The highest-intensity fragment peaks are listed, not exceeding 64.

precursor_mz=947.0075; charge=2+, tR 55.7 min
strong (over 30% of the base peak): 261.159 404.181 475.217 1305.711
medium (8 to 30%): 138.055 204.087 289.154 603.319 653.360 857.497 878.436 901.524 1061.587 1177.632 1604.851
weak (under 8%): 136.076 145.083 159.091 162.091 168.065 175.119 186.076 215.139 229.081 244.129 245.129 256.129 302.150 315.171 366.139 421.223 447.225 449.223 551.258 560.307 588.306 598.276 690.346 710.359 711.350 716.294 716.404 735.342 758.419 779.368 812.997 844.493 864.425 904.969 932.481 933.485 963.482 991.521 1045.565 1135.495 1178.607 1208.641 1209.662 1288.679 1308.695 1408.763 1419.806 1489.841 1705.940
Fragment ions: 857.497 = y7; 1061.587 = y9 +GF; 1208.641 = y10 +F; 1305.711 = y11 +P; 653.360 = y11^2; 1489.841 = y13 +AL; 1604.851 = y14 +D; 289.154 = b2 +(+26)-YV; 404.181 = b3 +D; 475.217 = b4 +A; 588.306 = b5 +L; 1288.679 = y11-NH3; 162.091 = a1; 261.159 = a2; 447.225 = a4; 560.307 = a5; 245.129 = internal PF; 302.150 = internal PFG; 136.076 = Y immonium
ID: (+26)-YVDALPFGFPFNRPVK
Reliability: tentative, 40%
Also possible: none found

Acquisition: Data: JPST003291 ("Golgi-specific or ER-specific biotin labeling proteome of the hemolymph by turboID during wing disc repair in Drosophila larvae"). Sample: Drosophila melanogaster. For digestion, trypsin was used. The fragmentation method was HCD, and the measurements were made on Q Exactive.